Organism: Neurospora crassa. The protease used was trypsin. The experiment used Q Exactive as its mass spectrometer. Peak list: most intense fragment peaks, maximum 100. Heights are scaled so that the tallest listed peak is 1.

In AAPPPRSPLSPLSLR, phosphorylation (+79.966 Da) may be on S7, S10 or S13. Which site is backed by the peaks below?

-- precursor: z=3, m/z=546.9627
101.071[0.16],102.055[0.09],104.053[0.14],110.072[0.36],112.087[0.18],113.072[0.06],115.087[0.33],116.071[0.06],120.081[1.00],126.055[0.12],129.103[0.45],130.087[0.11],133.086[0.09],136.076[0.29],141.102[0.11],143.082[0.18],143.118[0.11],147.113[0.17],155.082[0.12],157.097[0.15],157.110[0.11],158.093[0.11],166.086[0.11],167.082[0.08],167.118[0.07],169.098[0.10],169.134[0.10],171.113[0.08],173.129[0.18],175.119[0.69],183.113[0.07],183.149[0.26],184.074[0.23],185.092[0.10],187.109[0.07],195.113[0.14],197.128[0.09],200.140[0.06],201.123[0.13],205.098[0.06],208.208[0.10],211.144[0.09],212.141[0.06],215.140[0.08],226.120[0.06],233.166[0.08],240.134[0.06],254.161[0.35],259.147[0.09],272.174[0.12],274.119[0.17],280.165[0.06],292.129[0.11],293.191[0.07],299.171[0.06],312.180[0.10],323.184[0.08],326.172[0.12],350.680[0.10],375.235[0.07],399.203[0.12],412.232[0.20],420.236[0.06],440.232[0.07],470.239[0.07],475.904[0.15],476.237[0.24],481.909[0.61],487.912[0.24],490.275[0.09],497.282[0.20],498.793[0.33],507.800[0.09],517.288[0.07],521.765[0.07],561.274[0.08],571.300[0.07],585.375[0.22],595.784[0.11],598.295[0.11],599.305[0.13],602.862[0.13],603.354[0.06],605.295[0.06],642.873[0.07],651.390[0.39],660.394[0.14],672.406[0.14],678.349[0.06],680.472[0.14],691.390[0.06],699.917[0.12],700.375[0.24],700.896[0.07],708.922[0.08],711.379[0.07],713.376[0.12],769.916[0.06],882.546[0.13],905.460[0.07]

The site is S7: AAPPPRS(ph)PLSPLSLR. The ions y6 at 672.406 and y8 at 882.546 fit S7 and not S10. A modification at S7 accounts for y5 at 585.375, y6 at 672.406 and y8 at 882.546, whereas one at S13 does not.

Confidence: 98%
Ion assignments:
175.119 y1
375.235 y3
585.375 y5
293.191 y5(2+)
672.406 y6
882.546 y8
700.375 y12(2+)
143.082 b2
240.134 b3
157.110 y1-H2O
158.093 y1-NH3
602.862 y11-H3PO4(2+)
651.390 y12-H3PO4(2+)
699.917 y13-H3PO4(2+)
115.087 a2
212.141 a3
112.087 imm(R-NH3)